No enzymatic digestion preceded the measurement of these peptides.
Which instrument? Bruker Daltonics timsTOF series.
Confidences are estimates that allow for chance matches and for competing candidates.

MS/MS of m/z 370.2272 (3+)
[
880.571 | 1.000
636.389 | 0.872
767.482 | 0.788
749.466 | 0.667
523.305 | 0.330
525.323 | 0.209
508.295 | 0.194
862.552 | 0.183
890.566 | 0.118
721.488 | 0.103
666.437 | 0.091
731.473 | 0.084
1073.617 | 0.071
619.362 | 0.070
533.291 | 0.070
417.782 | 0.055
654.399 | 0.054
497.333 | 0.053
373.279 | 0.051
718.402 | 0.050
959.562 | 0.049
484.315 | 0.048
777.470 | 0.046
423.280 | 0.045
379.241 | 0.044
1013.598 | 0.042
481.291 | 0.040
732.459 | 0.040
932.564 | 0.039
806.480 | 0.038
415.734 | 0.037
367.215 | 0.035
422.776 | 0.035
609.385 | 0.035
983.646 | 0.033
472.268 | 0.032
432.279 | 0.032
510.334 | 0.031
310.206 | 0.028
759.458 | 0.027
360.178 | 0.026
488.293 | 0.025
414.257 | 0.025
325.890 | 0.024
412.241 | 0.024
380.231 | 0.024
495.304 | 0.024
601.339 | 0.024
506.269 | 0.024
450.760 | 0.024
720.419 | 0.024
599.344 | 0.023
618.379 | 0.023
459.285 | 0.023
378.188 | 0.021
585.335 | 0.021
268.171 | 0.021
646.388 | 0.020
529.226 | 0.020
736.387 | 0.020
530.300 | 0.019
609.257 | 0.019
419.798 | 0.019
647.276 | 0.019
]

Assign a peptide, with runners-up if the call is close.
DLLTRHKLL
Probability correct: 0.98

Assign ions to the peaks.
880.571 → y7
767.482 → y6
749.466 → y6-18
523.305 → internal-TRHK
508.295 → internal-LTRH
862.552 → y7-18
666.437 → y5
497.333 → y8(2+)
373.279 → y3
718.402 → b6-18
959.562 → b8-18
484.315 → internal-LLTR
379.241 → internal-HKL
432.279 → y7-17(2+)
510.334 → y4
599.344 → b5
736.387 → b6

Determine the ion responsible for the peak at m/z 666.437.
m/z 666.437 is due to y5, that is, the last 5 residues (RHKLL), charge 1+.

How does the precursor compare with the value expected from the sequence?
The error is -15.0 ppm relative to the theoretical m/z of 370.2328.

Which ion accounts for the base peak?
m/z 880.571 represents y7, namely the last 7 residues (LTRHKLL), charge 1+.

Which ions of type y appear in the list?
y3, y4, y5, y6, y7 and y8.